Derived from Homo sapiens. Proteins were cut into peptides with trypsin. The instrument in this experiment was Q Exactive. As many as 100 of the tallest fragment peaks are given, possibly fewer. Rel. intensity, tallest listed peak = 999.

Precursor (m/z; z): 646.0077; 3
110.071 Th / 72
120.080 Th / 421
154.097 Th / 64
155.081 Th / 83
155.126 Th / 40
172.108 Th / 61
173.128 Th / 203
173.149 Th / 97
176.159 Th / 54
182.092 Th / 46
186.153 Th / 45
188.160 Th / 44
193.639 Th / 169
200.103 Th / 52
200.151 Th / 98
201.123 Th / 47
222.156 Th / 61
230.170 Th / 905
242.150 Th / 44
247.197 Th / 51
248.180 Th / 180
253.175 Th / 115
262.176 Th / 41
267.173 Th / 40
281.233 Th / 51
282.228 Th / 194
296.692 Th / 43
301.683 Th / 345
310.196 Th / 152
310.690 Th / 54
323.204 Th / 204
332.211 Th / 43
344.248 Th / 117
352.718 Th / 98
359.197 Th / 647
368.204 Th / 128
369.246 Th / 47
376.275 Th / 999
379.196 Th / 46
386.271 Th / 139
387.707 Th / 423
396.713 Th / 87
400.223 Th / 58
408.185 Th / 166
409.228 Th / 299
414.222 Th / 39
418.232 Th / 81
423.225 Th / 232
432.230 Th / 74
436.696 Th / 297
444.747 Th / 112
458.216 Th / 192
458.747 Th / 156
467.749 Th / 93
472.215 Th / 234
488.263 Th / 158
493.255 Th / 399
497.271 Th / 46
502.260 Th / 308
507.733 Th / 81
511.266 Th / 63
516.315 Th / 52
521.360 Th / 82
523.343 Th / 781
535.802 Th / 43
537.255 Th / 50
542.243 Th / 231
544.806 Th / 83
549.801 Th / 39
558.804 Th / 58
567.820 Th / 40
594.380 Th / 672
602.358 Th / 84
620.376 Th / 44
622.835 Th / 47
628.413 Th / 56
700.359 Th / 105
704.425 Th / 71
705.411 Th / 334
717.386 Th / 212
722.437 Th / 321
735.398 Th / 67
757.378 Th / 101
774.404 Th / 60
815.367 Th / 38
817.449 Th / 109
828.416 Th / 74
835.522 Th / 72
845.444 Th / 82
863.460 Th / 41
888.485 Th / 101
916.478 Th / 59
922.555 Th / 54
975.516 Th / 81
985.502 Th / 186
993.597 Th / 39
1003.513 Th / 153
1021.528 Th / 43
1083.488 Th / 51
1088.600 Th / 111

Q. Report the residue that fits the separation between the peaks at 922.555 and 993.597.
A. The difference is 71.042, which corresponds to alanine (A), residue mass 71.037.

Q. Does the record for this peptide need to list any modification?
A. Yes, modified as follows: a TMT 6/10/11-plex tag on the N-terminus, phosphorylation on S3 and a TMT 6/10/11-plex tag on K13.

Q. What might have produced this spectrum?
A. (tmt)-RFS(ph)DGAASIQAFK(tmt)
Match confidence: 99%
Alternative assignments: none found

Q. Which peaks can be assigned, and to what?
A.
immonium F 120.080
int(QA-28) 172.108
int(SI-28) 173.128
b1^2 193.639
int(QA) 200.103
int(SI) 201.123
whole tag 230.170
int(IQ) 242.150
y2^2 262.176
b2^2 267.173
b3-98^2 301.683
b4-98^2 359.197
y1 376.275
b1 386.271
b5-98^2 387.707
b4^2 408.185
b6-98^2 423.225
b5^2 436.696
b7-98^2 458.747
b6^2 472.215
b8-98^2 502.260
b7^2 507.733
b2-17 516.315
y2 523.343
b8-18^2 542.243
b9-98^2 558.804
y3 594.380
b3-98 602.358
b10-98^2 622.835
y4-18 704.425
y4-17 705.411
b4-98 717.386
y4 722.437
b5-98 774.404
b4 815.367
y5 835.522
b6-98 845.444
b7-98 916.478
y6 922.555
y7 993.597
b8-98 1003.513
b8-18 1083.488

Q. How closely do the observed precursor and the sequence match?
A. m/z calculated: 646.0080. Resulting error: -0.4 ppm.

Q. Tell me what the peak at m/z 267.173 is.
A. m/z 267.173: b2^2, the first 2 residues (RF), charge 2+.

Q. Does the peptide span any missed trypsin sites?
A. 1, namely after R1.

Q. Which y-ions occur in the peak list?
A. y1, y2, y3, y4, y5, y6 and y7.